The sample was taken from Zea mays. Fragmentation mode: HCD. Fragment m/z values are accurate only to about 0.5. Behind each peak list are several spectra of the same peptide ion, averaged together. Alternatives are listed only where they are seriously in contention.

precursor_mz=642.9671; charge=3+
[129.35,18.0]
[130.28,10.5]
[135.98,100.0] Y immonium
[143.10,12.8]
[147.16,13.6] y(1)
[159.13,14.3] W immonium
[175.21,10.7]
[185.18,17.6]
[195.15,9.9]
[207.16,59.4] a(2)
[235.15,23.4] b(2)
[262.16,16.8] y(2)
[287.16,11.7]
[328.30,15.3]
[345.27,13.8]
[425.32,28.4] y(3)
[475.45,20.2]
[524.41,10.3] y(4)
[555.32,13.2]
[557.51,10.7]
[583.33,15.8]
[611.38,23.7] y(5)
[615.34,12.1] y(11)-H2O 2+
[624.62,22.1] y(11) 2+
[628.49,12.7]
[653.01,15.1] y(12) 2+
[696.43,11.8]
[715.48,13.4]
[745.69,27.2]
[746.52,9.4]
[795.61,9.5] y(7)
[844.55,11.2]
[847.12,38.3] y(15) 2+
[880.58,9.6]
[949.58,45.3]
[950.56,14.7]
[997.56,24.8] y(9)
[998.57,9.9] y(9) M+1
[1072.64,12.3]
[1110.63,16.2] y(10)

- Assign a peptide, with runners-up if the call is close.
  AYSDWGHISDAISVYDK
Conf.: 0.99
Other candidates: none close

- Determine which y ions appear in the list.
  y1, y2, y3, y4, y5, y7, y9, y10, y11, y12 and y15.

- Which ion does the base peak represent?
  m/z 135.98 is Y immonium: the immonium ion of tyrosine.